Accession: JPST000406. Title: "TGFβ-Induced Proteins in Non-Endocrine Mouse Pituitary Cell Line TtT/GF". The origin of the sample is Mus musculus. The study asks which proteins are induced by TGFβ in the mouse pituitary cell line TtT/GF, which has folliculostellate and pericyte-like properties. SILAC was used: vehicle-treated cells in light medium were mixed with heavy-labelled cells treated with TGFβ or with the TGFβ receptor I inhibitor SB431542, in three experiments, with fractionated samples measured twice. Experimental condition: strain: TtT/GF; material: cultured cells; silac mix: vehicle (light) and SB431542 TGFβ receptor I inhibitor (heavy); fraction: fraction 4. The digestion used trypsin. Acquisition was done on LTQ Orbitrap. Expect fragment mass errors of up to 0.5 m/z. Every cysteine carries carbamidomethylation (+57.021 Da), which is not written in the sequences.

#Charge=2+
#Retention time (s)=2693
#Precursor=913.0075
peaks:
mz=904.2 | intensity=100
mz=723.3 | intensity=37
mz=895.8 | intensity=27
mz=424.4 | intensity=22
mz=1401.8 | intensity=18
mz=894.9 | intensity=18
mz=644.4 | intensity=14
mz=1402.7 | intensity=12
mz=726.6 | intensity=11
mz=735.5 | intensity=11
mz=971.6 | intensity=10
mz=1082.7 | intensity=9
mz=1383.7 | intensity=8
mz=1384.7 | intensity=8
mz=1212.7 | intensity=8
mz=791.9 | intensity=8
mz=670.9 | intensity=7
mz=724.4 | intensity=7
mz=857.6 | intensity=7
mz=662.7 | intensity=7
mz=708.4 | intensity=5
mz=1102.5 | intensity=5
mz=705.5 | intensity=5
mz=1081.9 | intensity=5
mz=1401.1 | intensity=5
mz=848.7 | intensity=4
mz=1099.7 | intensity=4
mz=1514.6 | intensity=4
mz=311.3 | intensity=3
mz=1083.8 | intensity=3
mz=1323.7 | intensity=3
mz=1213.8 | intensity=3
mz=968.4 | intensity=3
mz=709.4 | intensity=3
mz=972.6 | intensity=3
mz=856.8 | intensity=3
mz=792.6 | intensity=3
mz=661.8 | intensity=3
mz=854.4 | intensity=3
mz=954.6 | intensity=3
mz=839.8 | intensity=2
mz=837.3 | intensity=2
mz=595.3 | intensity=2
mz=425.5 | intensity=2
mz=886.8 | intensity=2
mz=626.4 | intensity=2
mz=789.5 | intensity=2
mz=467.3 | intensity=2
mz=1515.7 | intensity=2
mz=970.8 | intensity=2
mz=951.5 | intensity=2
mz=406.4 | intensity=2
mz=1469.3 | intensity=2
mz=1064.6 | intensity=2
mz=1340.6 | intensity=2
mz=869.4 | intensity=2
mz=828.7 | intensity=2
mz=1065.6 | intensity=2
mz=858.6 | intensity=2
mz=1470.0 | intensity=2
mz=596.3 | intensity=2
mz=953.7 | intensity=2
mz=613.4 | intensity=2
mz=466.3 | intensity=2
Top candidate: ELIEQLQNK[Label:13C(6)]PSDLGTK[Label:13C(6)]
Confidence: almost certain, 99%
Also possible: nothing close
Matched intensity: 70%
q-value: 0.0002
Protein match: Stress-induced-phosphoprotein 1 (Stip1, Q60864)
Location: 154-169
Residues the ladder does not order: S11-D12, G14-K16
Labelled peaks: 311.3 is y3, 406.4 is y4-H2O, 424.4 is y4, 425.5 is y4 M+1, 467.3 is b4-H2O, 595.3 is b5-H2O, 613.4 is b5, 626.4 is y6, 670.9 is y12^2, 705.5 is y7-H2O, 708.4 is b6-H2O, 723.3 is y7, 724.4 is y7 M+1, 726.6 is b6 or y13-H2O^2, 735.5 is y13^2, 848.7 is y15^2, 854.4 is b7, 857.6 is y8, 858.6 is y8 M+1, 904.2 is prec-H2O^2, 951.5 is b8-NH3, 953.7 is y9-H2O, 954.6 is y9-NH3, 968.4 is b8, 971.6 is y9, 972.6 is y9 M+1, 1082.7 is y10-NH3, 1083.8 is y10-NH3 M+1, 1099.7 is y10, 1212.7 is y11, 1213.8 is y11 M+1, 1323.7 is y12-NH3, 1383.7 is b12-H2O, 1401.8 is b12, 1402.7 is b12 M+1